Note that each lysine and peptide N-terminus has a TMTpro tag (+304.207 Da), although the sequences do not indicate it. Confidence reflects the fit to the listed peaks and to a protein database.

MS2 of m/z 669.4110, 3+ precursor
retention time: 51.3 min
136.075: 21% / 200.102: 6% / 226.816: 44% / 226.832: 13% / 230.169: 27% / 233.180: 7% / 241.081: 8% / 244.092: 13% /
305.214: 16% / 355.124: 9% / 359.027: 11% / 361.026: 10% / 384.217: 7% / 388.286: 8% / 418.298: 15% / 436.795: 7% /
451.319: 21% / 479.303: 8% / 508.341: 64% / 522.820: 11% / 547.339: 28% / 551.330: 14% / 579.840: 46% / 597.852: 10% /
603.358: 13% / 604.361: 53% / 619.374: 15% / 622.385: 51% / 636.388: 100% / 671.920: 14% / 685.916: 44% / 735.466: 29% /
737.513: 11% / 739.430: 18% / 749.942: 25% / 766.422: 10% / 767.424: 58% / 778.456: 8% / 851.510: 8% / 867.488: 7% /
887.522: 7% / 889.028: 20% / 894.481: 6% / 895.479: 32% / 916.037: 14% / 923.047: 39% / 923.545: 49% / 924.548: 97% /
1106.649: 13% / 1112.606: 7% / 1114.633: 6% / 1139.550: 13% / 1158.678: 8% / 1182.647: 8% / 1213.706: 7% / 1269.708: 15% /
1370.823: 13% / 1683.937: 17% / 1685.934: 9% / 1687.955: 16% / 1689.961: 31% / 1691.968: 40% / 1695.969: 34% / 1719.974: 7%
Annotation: y1 +K (451.319), y2 +G (508.341), y4 +VQ (735.466), y9 (1106.649), y10 +Y (1269.708), b1 +K (737.513), b3^2 +YG (479.303), b4^2 +S (522.820), b5^2 +G (551.330), b6 +G (1158.678), b6^2 (579.840), b8 +LV (1370.823), b8^2 (685.916), b9^2 +Q (749.942), b10^2 +G (778.456), y3-17 (619.374), Imm-Y (136.075), intact tag (305.214)
Putative peptide: KYGSGGLVQGK (0.99)
Formula: C72[13C]21H155N17[15N]6O24 | Monoisotopic mass: 2005.2142 Da | Share of listed intensity explained: 27% | Cleavages seen: 10 of 10 | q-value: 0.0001 | Order not shown by the fragments: none

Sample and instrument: Enzyme: trypsin. Mass spectrometer: Orbitrap Fusion Lumos.